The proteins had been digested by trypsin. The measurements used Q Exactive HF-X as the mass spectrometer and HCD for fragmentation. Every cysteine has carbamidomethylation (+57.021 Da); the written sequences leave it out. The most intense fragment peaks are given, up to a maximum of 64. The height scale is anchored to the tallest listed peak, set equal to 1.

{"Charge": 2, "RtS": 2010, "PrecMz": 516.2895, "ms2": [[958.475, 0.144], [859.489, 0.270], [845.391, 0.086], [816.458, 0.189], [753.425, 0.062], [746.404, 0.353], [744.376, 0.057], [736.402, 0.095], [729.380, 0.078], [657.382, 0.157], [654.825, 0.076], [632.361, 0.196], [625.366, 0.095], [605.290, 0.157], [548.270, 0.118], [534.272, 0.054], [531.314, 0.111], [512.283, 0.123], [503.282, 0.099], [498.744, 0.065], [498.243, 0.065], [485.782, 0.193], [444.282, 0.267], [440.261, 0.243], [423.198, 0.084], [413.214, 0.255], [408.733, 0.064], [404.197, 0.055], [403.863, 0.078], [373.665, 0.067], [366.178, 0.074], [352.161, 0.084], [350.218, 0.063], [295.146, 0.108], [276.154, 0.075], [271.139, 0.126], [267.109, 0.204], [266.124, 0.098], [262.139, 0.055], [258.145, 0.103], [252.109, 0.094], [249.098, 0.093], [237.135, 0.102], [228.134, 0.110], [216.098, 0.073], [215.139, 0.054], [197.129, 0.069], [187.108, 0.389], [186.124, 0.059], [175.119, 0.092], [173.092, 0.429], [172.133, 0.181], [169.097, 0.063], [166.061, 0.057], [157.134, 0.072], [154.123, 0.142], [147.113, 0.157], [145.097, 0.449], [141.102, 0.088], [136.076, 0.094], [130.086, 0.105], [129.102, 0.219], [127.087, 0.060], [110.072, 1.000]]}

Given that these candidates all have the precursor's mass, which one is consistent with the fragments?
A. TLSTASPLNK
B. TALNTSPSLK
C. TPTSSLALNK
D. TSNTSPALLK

B fits best. Match counts for b and y ions: 2 for A, 7 for B, 1 for C and 1 for D.

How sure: very high, 99%
Peak assignments: y1-H2O = 129.102, y1-NH3 = 130.086, a2 = 145.097, y1 = 147.113, b2 = 173.092, y4 = 444.282, y5 = 531.314, y6 = 632.361, y7-NH3 = 729.380, y7 = 746.404, y8 = 859.489
Apparently also in the isolation window: DVHQHEVIHNVQLVHEK, 4+, precursor 516.02. Ions: y2 = 276.154, b3 = 352.161, y3 = 413.214, y4 = 512.283, y5 = 625.366, y6 = 753.425, b7 = 845.391, b8 = 958.475